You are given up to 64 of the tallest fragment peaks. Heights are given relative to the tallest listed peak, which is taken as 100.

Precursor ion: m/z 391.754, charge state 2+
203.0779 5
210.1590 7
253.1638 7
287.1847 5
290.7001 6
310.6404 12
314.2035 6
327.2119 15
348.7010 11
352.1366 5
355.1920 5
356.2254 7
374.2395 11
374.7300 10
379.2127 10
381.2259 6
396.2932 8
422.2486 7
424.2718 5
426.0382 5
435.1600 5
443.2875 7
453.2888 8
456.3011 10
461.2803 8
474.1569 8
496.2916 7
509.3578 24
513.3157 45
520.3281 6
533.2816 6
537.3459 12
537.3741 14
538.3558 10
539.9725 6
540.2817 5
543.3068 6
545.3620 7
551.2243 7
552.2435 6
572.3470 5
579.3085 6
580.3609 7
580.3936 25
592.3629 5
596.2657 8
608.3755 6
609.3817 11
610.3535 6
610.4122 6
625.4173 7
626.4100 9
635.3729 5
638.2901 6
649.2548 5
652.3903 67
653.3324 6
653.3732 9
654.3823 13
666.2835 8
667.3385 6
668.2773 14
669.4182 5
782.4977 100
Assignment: IRGPLAR (very strong, 99%)
PTMs: none; Calculated monoisotopic mass: 781.4923 Da; Explained intensity: 43%; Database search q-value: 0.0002; From protein: DUF374 domain-containing protein (BruAb2_0210, Q579N1); Species: Brucella abortus; Residues the ladder does not order: A6-R7
Marked peaks: 782.50 [precursor], 652.39 [y6-17], 513.32 [y5], 509.36 [a5], 327.21 [b3], 537.35 [b5], 456.30 [y4], 253.16 [b2-17], 496.29 [y5-17], 520.33 [b5-17], 669.42 [y6], 424.27 [b4]

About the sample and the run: The sample under study is from Brucella abortus. Sample details: material: cell lysate; extract: Strep-tag affinity pull-down of MpcA (MagStrep XT beads). Protein digestion was performed with trypsin. For these measurements the instrument was timsTOF Pro.